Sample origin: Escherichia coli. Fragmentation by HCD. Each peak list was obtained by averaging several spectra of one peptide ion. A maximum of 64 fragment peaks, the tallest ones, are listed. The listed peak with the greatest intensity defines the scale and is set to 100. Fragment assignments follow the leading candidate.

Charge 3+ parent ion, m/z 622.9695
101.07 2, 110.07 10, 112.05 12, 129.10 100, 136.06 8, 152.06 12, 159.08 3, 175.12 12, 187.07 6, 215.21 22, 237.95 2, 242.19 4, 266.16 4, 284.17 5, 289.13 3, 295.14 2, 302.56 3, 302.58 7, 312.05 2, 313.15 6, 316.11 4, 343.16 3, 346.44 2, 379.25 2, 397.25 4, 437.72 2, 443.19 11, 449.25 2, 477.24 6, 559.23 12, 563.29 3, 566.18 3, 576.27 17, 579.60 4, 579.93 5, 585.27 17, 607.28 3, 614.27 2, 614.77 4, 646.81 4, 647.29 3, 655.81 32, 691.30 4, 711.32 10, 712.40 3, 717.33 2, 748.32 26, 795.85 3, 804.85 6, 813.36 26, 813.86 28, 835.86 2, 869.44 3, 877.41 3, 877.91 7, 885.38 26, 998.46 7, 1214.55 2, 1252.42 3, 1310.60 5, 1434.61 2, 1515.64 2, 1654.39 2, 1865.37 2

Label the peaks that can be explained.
[(655.81, "y12^2+"), (813.86, "y15^2+ M+1"), (885.38, "y8"), (748.32, "y7"), (813.36, "y15^2+"), (576.27, "y5"), (585.27, "y16^3+"), (175.12, "y1"), (443.19, "y8^2+"), (110.07, "imm(H)"), (711.32, "y13-H2O^2+"), (998.46, "y9"), (877.91, "y16^2+ M+1"), (804.85, "y15-NH3^2+"), (313.15, "int. PSQ"), (187.07, "int. GE"), (1310.60, "y12"), (691.30, "y6"), (316.11, "int. GEE"), (242.19, "b2"), (646.81, "y12-H2O^2+"), (877.41, "y16^2+"), (647.29, "y12-NH3^2+"), (159.08, "int. GE-CO"), (869.44, "b8"), (607.28, "y11^2+"), (563.29, "int. PSQLH"), (295.14, "int. PSQ-H2O"), (101.07, "imm(Q)")]

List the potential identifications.
1. IKGEEPSQLHGDGSQER, confident, 99%